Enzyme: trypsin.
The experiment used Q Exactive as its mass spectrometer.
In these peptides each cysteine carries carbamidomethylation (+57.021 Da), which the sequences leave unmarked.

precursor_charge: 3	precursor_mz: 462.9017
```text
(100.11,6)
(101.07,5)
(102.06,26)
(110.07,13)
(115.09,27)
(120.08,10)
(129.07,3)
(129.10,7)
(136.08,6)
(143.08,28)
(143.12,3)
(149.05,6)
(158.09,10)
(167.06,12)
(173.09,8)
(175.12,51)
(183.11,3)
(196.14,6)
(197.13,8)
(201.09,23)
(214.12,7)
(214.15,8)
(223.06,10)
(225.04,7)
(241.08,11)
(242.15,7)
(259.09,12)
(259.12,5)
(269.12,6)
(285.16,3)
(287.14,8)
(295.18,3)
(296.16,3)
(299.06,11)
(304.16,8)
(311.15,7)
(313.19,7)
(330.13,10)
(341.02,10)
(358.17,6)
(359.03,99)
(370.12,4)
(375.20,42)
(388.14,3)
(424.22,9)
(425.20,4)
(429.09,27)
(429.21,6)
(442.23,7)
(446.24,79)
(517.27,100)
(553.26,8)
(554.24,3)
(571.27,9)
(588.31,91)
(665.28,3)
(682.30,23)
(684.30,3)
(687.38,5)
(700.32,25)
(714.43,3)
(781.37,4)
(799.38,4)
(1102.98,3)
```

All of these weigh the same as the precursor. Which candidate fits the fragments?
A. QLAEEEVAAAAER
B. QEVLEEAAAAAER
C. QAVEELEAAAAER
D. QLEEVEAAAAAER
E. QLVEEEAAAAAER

A = QLAEEEVAAAAER. The counts of b and y ions that match are 13 for A, 7 for B, 7 for C, 8 for D and 8 for E.

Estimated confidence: high
Marked peaks:
y1+ 175.12
y2+ 304.16
y3+ 375.20
y4+ 446.24
y5+ 517.27
y6+ 588.31
y7+ 687.38
b2+ 242.15
b3+ 313.19
b4+ 442.23
b5+ 571.27
b6+ 700.32
b7+ 799.38
y1-NH3+ 158.09
y2-NH3+ 287.14
y3-NH3+ 358.17
y4-NH3+ 429.21
b3-H2O+ 295.18
b3-NH3+ 296.16
b4-H2O+ 424.22
b4-NH3+ 425.20
b5-H2O+ 553.26
b5-NH3+ 554.24
b6-H2O+ 682.30
b7-H2O+ 781.37
a1+ 101.07
a2+ 214.15
int AA-CO 115.09
int AA 143.08
int AE-CO 173.09
int AE 201.09
int AAA 214.12
int EE-H2O 241.08
int EE 259.09
int AAAA 285.16
int AEE 330.13
int EEE-H2O 370.12
int EEE 388.14
Imm-E 102.06